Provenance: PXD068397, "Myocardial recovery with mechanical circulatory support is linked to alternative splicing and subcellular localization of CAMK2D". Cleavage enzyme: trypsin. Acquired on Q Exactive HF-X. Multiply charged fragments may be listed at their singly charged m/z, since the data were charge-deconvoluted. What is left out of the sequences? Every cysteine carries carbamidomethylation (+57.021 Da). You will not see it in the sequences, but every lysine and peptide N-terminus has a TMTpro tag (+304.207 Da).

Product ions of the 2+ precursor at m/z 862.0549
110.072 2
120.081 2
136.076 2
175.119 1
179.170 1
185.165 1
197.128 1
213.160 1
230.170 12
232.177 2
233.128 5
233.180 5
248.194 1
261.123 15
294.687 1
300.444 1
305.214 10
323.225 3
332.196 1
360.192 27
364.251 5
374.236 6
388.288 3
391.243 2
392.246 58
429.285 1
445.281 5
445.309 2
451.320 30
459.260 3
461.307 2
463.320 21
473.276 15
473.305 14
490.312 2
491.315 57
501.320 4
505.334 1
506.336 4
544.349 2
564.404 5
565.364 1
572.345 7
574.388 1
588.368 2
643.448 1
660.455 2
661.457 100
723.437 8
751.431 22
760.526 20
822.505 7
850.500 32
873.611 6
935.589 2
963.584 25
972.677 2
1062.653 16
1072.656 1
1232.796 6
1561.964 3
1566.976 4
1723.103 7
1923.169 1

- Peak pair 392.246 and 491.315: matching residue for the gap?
  The separation is 99.069, consistent with valine (V) at residue mass 99.068.

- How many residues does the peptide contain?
  10 residues long.

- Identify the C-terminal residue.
  Lysine, symbol K.

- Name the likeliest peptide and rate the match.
  SVPYVIVPLK (confidence 99%)

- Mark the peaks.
  y1 451.32
y2 564.40
y3 661.46
y4 760.53
y5 873.61
y6 972.68
y8 1232.80
b1 392.25
b2 491.32
b3 588.37
b4 751.43
b5 850.50
b6 963.58
b7 1062.65
y3-H2O 643.45
b2-H2O 473.31
a1 364.25
a2 463.32
a4 723.44
a5 822.51
a6 935.59
p 1723.10
internal-VI-CO 185.17
internal-VP 197.13
internal-VI 213.16
internal-PY-CO 233.13
internal-PY 261.12
internal-VPY 360.19
internal-VPYV 459.26
internal-PYVI 473.28
internal-PYVIV 572.35
Y immonium 136.08
whole tag 305.21

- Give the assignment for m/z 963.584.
  The peak at m/z 963.584 is assigned to b6, which represents the first 6 residues (SVPYVI), charge 1+.